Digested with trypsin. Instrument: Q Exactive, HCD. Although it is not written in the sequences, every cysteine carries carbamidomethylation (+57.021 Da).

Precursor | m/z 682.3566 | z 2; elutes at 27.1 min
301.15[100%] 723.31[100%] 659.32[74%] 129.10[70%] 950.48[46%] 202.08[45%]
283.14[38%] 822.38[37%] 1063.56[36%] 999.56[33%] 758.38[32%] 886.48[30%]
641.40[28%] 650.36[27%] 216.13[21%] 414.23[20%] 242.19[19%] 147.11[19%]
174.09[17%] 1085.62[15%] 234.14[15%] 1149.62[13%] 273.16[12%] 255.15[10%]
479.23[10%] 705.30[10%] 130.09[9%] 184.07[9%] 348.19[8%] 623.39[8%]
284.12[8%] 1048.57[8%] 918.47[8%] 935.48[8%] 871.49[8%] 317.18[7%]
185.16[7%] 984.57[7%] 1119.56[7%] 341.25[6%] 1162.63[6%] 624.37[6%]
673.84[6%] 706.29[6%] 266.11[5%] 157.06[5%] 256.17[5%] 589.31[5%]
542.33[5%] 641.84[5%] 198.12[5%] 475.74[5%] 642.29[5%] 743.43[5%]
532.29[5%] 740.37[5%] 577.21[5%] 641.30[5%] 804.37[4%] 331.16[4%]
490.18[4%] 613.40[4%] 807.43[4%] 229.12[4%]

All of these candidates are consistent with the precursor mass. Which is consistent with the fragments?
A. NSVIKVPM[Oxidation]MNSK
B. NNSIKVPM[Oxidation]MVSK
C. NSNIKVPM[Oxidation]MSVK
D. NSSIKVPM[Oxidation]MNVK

Candidate A, NSVIKVPM[Oxidation]MNSK.

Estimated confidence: 85%
Other possibilities: NSVIKVPMM[Oxidation]NSK (prob. 10%)
Labelled peaks for the first candidate:
b3	301.15
y6	723.31
y6-CH4SO	659.32
y1-H2O	129.10
y8	950.48
b2	202.08
b3-H2O	283.14
y7	822.38
y9	1063.56
y9-CH4SO	999.56
y7-CH4SO	758.38
y8-CH4SO	886.48
b6	641.40
precursor-CH4SO 2+	650.36
y2-H2O	216.13
b4	414.23
int. IK	242.19
y1	147.11
a2	174.09
y2	234.14
a3	273.16
y4	479.23
y6-H2O	705.30
y1-NH3	130.09
b2-H2O	184.07
y3	348.19
b6-H2O	623.39
b3-NH3	284.12
int. VIK	341.25
y10	1162.63
b6-NH3	624.37
precursor-NH3 2+	673.84
y6-NH3	706.29
b5	542.33
y8 2+	475.74
y9 2+	532.29
int. PM[Oxidation]MNS	577.21
y7-H2O	804.37
y3-NH3	331.16
int. PM[Oxidation]MN	490.18
a6	613.40